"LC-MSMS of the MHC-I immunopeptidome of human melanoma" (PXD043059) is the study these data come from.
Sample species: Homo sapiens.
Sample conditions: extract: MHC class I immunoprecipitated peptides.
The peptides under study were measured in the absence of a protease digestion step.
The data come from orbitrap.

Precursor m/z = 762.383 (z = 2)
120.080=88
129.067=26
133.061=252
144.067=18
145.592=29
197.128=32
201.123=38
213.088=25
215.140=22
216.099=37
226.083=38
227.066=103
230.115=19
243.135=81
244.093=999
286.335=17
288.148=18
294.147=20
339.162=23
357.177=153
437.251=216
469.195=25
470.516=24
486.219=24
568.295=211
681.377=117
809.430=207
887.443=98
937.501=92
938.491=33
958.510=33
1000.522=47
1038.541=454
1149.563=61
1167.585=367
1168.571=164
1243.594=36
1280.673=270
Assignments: y3 +RVY (437.251); y4 +M (568.295); y5 +L (681.377); y6 +Q (809.430); y7 +Q (937.501); y8 +T (1038.541); y9 +E (1167.585); y10 +I (1280.673); b2 +DQ (244.093); b3 +I (357.177); b4 +E (486.219); y9-H2O (1149.563); b2-H2O (226.083); b2-NH3 (227.066); b3-H2O (339.162); b4-NH3 (469.195); a2 (216.099); int(IE-CO) (215.140); int(TQ) (230.115); int(IE) (243.135); int(MR) (288.148)
Hits:
#1 DQIETQQLMRVY | confident, 99%
PTMs: none; Theoretical neutral mass: 1522.7450 Da; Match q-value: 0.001; Precursor neutral mass: 1522.751 Da; Order taken from the database: D1-Q2, R10-Y12